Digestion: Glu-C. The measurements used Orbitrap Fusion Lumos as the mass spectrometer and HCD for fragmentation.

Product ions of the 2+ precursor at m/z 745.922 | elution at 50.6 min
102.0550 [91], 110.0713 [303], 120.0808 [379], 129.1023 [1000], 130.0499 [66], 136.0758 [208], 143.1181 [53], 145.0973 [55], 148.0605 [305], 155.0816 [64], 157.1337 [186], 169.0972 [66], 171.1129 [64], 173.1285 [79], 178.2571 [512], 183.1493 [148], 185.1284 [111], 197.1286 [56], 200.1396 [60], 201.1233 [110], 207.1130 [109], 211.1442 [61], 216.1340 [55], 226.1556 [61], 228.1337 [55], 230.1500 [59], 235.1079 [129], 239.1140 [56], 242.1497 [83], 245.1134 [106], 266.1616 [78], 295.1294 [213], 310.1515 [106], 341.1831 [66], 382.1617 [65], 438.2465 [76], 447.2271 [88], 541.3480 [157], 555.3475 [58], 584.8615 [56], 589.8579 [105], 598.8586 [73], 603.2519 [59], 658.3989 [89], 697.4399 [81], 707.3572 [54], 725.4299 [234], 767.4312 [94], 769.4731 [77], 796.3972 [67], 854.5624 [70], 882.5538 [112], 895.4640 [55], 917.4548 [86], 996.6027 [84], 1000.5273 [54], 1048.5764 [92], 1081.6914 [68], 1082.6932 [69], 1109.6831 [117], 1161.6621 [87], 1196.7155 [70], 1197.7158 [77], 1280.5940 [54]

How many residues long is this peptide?
Its length is 13 residues.

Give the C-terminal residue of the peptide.
E, glutamate.

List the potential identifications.
- [-17.0265]-QLRKLFIGGLSFE | very high, 99%

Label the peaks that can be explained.
102.0550 → Imm-E
120.0808 → Imm-F
130.0499 → y1-H2O+
148.0605 → y1+
197.1286 → a2+
207.1130 → b2-H2O+
228.1337 → int(IGG)
295.1294 → y2+
382.1617 → y3+
555.3475 → b10++
589.8579 → b11-H2O++
598.8586 → b11++
769.4731 → b6+
854.5624 → a7+
882.5538 → b7+
996.6027 → b9+
1081.6914 → a10+
1082.6932 → a10+ isotope
1109.6831 → b10+
1196.7155 → b11+
1197.7158 → b11+ isotope

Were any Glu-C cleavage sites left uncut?
No.

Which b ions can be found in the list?
b6, b7, b9, b10 and b11.

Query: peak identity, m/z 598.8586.
m/z 598.8586 is labelled b11++, which refers to the first 11 residues (QLRKLFIGGLS), charge 2+.

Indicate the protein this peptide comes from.
Heterogeneous nuclear ribonucleoprotein A1 (HNRNPA1, P09651), residues 12 to 24; it is shared, with other genes numbering 3.